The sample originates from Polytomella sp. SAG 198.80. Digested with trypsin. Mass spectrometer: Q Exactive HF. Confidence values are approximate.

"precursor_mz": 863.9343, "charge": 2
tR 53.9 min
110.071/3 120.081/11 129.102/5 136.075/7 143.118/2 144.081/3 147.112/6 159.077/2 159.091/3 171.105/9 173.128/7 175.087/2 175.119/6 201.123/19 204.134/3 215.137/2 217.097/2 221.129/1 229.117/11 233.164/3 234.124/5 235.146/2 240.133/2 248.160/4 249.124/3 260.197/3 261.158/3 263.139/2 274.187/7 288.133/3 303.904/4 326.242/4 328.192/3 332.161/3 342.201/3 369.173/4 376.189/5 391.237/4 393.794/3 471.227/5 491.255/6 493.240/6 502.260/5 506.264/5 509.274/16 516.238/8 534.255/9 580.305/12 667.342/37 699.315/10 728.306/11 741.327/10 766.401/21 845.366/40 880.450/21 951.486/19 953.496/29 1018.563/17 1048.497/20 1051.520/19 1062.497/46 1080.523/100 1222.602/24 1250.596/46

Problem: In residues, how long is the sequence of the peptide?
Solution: Its length is 16 residues.

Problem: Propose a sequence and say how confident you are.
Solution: DLFTGIEANVSANFTK
Confidence: 0.99
Other candidates: none

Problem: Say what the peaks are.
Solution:
immonium F	120.08
y(1)-H2O	129.10
y(1)	147.11
int. TG	159.08
a(2)	201.12
int. FT-CO	221.13
b(2)	229.12
int. LF-CO	233.16
y(2)	248.16
int. FT	249.12
int. LF	261.16
b(3)	376.19
y(4)-H2O	491.26
y(4)	509.27
b(5)-H2O	516.24
b(5)	534.26
y(5)	580.31
y(6)	667.34
y(7)	766.40
y(8)	880.45
y(9)	951.49
y(10)	1080.52

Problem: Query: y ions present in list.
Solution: y1, y2, y4, y5, y6, y7, y8, y9 and y10.

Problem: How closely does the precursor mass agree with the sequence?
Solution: The error is -1.9 ppm, given a calculated m/z of 863.9360.

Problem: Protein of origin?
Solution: Uncharacterized protein (PPAR00522_LOCUS3193, A0A7S0UQX3, Polytomella parva), residues 156 to 171.

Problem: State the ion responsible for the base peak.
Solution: The ion observed at m/z 1080.523 is y(10). It represents the last 10 residues (EANVSANFTK), charge 1+.